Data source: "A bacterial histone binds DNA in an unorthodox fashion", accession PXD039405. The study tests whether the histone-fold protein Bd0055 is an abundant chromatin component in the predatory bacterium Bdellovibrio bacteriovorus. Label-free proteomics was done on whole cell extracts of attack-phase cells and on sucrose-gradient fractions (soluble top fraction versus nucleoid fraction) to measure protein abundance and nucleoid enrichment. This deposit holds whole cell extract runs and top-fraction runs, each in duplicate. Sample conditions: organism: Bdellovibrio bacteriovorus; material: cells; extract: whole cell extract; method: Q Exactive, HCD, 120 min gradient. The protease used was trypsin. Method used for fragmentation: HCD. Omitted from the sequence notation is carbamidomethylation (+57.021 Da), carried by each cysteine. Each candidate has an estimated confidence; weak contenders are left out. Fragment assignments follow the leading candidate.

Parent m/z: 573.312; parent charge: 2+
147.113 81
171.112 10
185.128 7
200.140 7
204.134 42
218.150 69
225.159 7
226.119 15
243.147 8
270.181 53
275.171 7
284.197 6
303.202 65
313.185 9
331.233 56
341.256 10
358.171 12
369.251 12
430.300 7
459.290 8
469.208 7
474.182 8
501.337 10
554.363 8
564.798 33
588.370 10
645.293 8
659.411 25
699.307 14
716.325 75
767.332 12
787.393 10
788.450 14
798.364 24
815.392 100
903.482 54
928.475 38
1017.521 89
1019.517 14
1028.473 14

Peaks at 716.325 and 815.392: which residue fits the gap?
The spacing of 99.067 matches valine (V), whose residue mass is 99.068.

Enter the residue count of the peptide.
A total of 11 residues.

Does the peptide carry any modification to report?
No, none.

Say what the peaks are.
147.113 -> y1 | 218.150 -> y2 | 331.233 -> y3 | 430.300 -> y4 | 501.337 -> y5 | 588.370 -> y6 | 659.411 -> y7 | 788.450 -> y8 | 903.482 -> y9 | 1017.521 -> y10 | 243.147 -> b2 | 358.171 -> b3 | 645.293 -> b6 | 716.325 -> b7 | 815.392 -> b8 | 928.475 -> b9 | 200.140 -> y2-18 | 226.119 -> b2-17 | 469.208 -> b4-18 | 699.307 -> b7-17 | 798.364 -> b8-17 | 787.393 -> a8 | 564.798 -> p-17^2+ | 171.112 -> int AV | 185.128 -> int LA | 284.197 -> int AVL

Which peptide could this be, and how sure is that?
{"KNDEASAVLAK": 0.99}